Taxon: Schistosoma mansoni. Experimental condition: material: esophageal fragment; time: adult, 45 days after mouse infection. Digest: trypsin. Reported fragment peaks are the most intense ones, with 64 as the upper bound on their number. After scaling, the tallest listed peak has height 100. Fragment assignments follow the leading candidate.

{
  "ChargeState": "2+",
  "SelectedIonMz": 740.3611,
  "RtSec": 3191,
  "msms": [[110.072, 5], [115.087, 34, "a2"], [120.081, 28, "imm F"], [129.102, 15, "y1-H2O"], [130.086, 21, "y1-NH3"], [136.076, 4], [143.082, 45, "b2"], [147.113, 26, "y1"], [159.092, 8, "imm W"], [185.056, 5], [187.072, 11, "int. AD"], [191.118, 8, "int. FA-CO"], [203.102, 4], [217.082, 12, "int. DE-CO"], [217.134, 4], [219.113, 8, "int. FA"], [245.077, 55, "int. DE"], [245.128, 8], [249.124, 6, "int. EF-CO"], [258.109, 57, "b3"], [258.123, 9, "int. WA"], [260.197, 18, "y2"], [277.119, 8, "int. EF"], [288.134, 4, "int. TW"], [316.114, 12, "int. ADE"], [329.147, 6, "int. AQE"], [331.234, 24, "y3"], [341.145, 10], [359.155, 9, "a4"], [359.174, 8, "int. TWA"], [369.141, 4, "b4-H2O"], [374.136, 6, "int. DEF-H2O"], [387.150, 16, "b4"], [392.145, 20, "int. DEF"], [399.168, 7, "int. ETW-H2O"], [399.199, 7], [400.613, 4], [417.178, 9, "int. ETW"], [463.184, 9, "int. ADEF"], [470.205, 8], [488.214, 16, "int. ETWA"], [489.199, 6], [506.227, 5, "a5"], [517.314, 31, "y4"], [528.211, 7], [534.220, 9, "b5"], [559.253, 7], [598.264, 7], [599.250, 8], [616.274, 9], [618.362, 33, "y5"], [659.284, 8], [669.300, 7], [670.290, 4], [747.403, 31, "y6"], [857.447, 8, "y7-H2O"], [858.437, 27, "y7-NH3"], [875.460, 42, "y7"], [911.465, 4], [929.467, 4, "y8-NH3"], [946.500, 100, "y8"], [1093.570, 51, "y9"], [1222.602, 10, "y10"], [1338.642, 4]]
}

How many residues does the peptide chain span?
13 residues in total.

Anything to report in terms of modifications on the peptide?
No.

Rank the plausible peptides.
AADEFAQETWAIK (confident)

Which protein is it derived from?
SmIrV1 protein (Q04702), residues 425 to 437.

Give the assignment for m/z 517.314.
m/z 517.314, ion y4, the last 4 residues (WAIK), charge 1+.

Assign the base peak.
That's y8 at m/z 946.500, in other words the last 8 residues (AQETWAIK), charge 1+.

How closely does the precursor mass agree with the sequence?
m/z (calc) = 740.3594; error = +2.4 ppm.